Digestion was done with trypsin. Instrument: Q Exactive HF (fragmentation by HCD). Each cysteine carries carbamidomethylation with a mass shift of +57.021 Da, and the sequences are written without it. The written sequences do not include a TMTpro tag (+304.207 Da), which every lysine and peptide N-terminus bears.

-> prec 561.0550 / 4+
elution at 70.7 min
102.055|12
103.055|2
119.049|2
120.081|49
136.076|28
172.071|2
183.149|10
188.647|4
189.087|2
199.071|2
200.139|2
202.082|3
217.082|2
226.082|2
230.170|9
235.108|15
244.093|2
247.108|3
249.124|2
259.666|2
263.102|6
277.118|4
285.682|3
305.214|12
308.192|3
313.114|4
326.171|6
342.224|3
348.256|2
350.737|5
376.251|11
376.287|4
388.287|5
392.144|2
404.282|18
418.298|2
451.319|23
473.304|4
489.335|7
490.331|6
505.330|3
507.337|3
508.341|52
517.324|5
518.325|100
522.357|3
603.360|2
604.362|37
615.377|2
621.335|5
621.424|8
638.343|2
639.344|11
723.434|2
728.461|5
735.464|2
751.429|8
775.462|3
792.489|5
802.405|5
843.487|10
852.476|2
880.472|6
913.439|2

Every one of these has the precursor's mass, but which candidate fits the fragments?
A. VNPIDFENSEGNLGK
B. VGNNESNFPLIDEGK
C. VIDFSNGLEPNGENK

Answer A: VNPIDFENSEGNLGK. The b and y ions that match come to 10 for A, 3 for B and 3 for C.

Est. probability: 0.99
What each peak is:
  102.055 imm E
  120.081 imm F
  172.071 int(GN)
  189.087 int(SE-CO)
  199.071 int(SE-H2O)
  202.082 int(NS)
  217.082 int(SE)
  226.082 int(EN-H2O)
  235.108 int(DF-CO)
  244.093 int(EN)
  249.124 int(FE-CO)
  263.102 int(DF)
  277.118 int(FE)
  305.214 tag ion
  326.171 int(PID)
  376.287 a1
  392.144 int(DFE)
  404.282 b1
  451.319 y1
  490.331 a2
  508.341 y2
  518.325 b2
  615.377 b3
  621.424 y3
  728.461 b4
  735.464 y4
  775.462 y5-NH3
  792.489 y5
  843.487 b5